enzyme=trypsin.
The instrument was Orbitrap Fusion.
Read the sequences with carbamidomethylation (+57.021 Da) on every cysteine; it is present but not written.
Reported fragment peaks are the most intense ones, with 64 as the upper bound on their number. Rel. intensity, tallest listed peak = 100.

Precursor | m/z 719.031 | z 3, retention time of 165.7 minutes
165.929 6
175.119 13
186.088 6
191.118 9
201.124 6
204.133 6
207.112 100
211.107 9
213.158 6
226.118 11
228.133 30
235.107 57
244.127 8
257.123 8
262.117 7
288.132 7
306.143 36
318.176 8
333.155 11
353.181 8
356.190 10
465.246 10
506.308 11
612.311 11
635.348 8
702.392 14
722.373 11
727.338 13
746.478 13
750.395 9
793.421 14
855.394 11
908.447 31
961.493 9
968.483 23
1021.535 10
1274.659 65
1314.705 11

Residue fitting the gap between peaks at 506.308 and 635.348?
The interval measures 129.040 and matches glutamate (E), residue mass 129.043.

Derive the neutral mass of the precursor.
2154.071 Da, from (m/z − 1.00728) × 3.

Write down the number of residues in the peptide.
It has 20 residues.

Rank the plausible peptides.
1. SFAFNADKPGVLDASEAIFR: very strong, 99%

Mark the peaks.
175.119 y1 | 186.088 internal NA | 207.112 a2 | 213.158 internal VL | 235.107 b2 | 244.127 internal DK | 262.117 internal FN | 288.132 b3-H2O | 306.143 b3 | 318.176 y5^2 | 333.155 internal AFN | 353.181 y6-NH3^2 | 506.308 y4 | 635.348 y5 | 722.373 y6 | 750.395 y14-H2O^2 | 793.421 y7 | 908.447 y8 | 1021.535 y9 | 1274.659 y12
Probable second peptide in the scan: VQQLLQDFFNGK (2+), giving 204.133 y2 | 228.133 b2 | 356.190 b3 | 465.246 y4 | 612.311 y5 | 727.338 y6 | 855.394 y7 | 968.483 y8